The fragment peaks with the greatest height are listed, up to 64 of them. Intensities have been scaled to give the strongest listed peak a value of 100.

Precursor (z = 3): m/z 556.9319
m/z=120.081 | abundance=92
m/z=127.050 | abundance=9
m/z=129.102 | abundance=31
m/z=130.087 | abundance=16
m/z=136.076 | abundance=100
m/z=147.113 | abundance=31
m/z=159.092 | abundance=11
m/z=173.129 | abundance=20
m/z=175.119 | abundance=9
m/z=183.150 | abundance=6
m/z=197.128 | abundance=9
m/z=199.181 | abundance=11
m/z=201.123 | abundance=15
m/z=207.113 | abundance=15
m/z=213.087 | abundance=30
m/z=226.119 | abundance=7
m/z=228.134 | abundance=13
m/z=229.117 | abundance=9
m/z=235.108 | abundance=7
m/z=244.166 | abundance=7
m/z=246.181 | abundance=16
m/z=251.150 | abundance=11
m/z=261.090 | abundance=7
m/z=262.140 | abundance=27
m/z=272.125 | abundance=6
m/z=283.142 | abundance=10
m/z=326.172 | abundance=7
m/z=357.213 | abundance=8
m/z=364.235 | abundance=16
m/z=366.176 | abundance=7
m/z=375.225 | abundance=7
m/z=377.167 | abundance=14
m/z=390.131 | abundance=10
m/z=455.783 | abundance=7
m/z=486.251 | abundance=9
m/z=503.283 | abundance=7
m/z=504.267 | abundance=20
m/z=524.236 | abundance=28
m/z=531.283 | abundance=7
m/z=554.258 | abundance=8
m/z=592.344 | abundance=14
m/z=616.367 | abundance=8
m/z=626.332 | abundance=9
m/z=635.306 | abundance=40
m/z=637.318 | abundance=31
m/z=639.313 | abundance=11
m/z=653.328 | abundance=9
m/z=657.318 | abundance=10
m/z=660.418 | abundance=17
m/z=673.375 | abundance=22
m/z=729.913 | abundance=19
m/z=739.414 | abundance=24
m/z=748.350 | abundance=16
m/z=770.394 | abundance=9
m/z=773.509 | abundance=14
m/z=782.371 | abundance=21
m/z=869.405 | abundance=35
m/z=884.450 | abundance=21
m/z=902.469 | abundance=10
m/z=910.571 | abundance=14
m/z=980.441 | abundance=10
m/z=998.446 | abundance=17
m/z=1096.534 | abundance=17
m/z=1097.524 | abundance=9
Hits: {"GDVQATVESFMEEVK": 0.99}
Mods: none | Chemical formula: C71H113N17O27S | Mass error: +1.6 ppm | Observed mass: 1667.774 Da
Peaks accounted for: 147.113 [y1]; 246.181 [y2]; 375.225 [y3]; 504.267 [y4]; 635.306 [y5]; 782.371 [y6]; 869.405 [y7]; 998.446 [y8]; 1097.524 [y9]; 272.125 [b3]; 129.102 [y1-H2O]; 130.087 [y1-NH3]; 357.213 [y3-H2O]; 486.251 [y4-H2O]; 980.441 [y8-H2O]; 554.258 [b6-H2O]; 653.328 [b7-H2O]; 390.131 [internal MEE]; 120.081 [immonium F]

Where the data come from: Organism: Maribacter sp. MAR_2009_72. Sample conditions: strain: MAR_2009_72 (DSM 29384); material: cells; medium: HaHa_100V with 0.3 g/L casamino acids; treatment: galactose; dose: 2 g/L; time: harvest at OD600 0.25. Cleaved with trypsin. The instrument was Q Exactive HF, and the fragmentation method was HCD.